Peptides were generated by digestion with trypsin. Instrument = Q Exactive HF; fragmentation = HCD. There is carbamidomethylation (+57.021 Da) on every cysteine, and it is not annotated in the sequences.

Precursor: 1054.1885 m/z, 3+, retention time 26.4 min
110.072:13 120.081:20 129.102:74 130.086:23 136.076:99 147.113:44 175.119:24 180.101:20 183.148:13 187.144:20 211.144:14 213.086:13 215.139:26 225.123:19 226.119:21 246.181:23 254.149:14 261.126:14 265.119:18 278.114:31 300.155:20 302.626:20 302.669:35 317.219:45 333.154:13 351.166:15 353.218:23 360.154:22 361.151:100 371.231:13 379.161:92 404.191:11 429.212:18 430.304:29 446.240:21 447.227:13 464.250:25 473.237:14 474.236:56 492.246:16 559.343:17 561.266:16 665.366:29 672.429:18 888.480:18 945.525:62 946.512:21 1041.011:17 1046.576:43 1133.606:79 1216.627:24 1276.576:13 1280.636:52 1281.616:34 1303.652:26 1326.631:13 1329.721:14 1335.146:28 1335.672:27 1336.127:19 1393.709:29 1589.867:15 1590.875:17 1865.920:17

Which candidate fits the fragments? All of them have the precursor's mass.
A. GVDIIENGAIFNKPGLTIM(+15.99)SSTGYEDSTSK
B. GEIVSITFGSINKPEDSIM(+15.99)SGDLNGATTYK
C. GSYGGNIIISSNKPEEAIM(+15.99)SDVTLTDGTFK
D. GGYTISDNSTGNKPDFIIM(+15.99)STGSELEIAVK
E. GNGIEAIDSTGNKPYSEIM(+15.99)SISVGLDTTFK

D, i.e. GGYTISDNSTGNKPDFIIM(+15.99)STGSELEIAVK.

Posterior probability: 0.99
Labelled peaks: 147.11 y1 | 246.18 y2 | 317.22 y3 | 430.30 y4 | 559.34 y5 | 672.43 y6 | 945.53 y9 | 1046.58 y10 | 1133.61 y11 | 1280.64 y12 | 1335.15 y25++ | 278.11 b3 | 379.16 b4 | 492.25 b5 | 129.10 y1-H2O | 130.09 y1-NH3 | 1329.72 y13-CH4SO | 1326.63 y25-NH3++ | 361.15 b4-H2O | 474.24 b5-H2O | 561.27 b6-H2O | 351.17 a4 | 464.25 a5 | 187.14 int(TI-CO) | 213.09 int(PD) | 215.14 int(TI) | 261.13 int(IM(+15.99)) | 265.12 int(YT) | 360.15 int(PDF) | 473.24 int(PDFI) | 120.08 immonium F | 136.08 immonium Y